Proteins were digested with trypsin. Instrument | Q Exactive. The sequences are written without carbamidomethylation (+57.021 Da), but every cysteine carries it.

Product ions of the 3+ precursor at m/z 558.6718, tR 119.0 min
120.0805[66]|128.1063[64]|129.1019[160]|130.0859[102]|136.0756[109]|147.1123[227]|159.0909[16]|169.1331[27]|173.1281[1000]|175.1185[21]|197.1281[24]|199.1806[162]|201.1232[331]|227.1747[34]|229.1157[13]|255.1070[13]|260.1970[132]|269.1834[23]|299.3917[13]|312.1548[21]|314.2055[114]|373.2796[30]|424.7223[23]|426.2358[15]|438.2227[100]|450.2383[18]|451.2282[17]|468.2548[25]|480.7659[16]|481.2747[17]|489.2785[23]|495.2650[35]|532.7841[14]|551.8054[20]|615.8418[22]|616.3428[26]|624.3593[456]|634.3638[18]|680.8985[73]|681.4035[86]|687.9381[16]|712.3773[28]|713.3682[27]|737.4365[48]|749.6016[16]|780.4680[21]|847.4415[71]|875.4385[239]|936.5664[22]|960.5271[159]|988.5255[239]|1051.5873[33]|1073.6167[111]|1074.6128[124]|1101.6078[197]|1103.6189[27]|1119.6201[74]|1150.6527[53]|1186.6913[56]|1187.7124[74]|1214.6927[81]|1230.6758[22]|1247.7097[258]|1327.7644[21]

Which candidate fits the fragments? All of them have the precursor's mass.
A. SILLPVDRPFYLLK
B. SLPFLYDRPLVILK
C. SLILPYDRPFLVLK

Option A, SILLPVDRPFYLLK. b and y ions matched: 13 for A, 5 for B and 9 for C.

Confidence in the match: almost certain
Fragment assignments:
| m/z | ion |
|---|---|
| 120.0805 | immonium F |
| 129.1019 | y1-H2O |
| 130.0859 | y1-NH3 |
| 136.0756 | immonium Y |
| 147.1123 | y1 |
| 169.1331 | int(PV-CO) |
| 173.1281 | a2 |
| 197.1281 | int(PV) |
| 199.1806 | int(IL-CO) |
| 201.1232 | b2 |
| 227.1747 | int(IL) |
| 260.1970 | y2 |
| 312.1548 | int(PVD) |
| 314.2055 | b3 |
| 373.2796 | y3 |
| 468.2548 | int(PVDR) |
| 615.8418 | y10-NH3(2+) |
| 616.3428 | y10-NH3(2+) iso1 |
| 624.3593 | y10(2+) |
| 680.8985 | y11(2+) |
| 681.4035 | y11(2+) iso1 |
| 712.3773 | int(PVDRPF) |
| 737.4365 | y12(2+) |
| 780.4680 | y6 |
| 936.5664 | y7 |
| 1051.5873 | y8 |
| 1150.6527 | y9 |
| 1230.6758 | y10-NH3 |
| 1247.7097 | y10 |